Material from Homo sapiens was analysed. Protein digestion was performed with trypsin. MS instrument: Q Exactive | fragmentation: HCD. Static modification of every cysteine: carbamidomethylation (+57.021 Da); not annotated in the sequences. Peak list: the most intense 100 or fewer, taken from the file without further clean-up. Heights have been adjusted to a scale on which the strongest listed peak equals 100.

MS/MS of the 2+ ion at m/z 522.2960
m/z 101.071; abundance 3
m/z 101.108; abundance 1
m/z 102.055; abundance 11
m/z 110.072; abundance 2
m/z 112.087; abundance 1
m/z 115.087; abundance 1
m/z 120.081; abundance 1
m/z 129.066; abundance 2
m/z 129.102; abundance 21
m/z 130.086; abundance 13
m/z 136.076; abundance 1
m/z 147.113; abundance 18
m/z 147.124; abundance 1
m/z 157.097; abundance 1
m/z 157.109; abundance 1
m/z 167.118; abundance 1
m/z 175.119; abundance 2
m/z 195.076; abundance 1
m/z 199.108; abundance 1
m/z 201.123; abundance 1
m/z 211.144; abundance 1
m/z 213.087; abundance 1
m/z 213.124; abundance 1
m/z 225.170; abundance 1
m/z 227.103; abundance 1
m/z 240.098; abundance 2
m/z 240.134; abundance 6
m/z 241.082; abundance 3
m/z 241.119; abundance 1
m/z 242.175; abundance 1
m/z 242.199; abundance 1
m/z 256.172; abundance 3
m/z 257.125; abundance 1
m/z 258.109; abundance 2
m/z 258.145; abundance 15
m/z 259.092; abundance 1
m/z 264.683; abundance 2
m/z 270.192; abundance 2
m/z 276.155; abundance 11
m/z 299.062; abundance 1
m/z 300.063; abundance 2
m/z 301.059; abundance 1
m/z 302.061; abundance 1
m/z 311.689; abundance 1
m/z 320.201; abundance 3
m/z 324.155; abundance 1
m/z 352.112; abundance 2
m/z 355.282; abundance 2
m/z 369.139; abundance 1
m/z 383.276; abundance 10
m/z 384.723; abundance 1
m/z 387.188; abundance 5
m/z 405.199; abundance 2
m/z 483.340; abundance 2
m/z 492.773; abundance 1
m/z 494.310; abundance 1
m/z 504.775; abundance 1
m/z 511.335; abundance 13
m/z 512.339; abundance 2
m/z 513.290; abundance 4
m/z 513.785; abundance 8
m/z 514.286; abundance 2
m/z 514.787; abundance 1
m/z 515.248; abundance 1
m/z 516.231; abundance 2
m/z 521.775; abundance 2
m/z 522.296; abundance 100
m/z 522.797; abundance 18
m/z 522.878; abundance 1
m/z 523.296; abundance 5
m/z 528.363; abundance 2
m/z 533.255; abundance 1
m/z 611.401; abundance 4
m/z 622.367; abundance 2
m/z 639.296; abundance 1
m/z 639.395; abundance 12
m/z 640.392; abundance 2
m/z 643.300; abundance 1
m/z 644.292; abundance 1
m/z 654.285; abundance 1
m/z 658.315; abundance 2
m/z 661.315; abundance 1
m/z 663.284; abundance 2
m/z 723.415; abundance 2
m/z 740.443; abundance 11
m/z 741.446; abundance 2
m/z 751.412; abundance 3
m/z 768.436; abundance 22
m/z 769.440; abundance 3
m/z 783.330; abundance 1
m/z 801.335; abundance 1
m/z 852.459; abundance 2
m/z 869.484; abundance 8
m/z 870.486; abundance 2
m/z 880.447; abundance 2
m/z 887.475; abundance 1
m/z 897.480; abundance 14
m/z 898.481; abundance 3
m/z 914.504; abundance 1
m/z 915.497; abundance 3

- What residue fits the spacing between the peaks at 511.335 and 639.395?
  The separation is 128.060, consistent with glutamine (Q) at residue mass 128.059.

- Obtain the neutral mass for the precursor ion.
  Neutral mass: 1042.577 Da; formula: (m/z − 1.00728) × 2.

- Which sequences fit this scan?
  RLLQQEEK (99%)

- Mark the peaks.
  m/z 101.071: Imm-Q
m/z 101.108: Imm-K
m/z 102.055: Imm-E
m/z 112.087: Imm-R-NH3
m/z 129.102: y1-H2O+
m/z 130.086: y1-NH3+
m/z 147.113: y1+
m/z 240.098: int. QE-H2O
m/z 241.082: int. EE-H2O
m/z 242.199: a2+
m/z 256.172: b4++
m/z 257.125: int. QQ
m/z 258.109: int. QE
m/z 258.145: y2-H2O+
m/z 259.092: int. EE
m/z 270.192: b2+
m/z 276.155: y2+
m/z 311.689: b5-NH3++
m/z 320.201: b5++
m/z 355.282: a3+
m/z 383.276: b3+
m/z 384.723: b6++
m/z 387.188: y3-H2O+
m/z 405.199: y3+
m/z 483.340: a4+
m/z 494.310: b4-NH3+
m/z 511.335: b4+
m/z 512.339: b4+ M+1
m/z 513.290: precursor-H2O++
m/z 513.785: precursor-NH3++
m/z 514.286: precursor-NH3++ M+1
m/z 514.787: precursor-NH3++ M+2
m/z 515.248: y4-H2O+
m/z 516.231: y4-NH3+
m/z 522.296: precursor++
m/z 522.797: precursor++ M+1
m/z 523.296: precursor++ M+2
m/z 533.255: y4+
m/z 611.401: a5+
m/z 622.367: b5-NH3+
m/z 639.395: b5+
m/z 643.300: y5-H2O+
m/z 644.292: y5-NH3+
m/z 661.315: y5+
m/z 740.443: a6+
m/z 741.446: a6+ M+1
m/z 751.412: b6-NH3+
m/z 768.436: b6+
m/z 769.440: b6+ M+1
m/z 869.484: a7+
m/z 870.486: a7+ M+1
m/z 880.447: b7-NH3+
m/z 887.475: y7+
m/z 897.480: b7+
m/z 898.481: b7+ M+1

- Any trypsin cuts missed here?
  1, on the C-terminal side of R1.

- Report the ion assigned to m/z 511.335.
  The peak at m/z 511.335 belongs to b4+, i.e. the first 4 residues (RLLQ), charge 1+.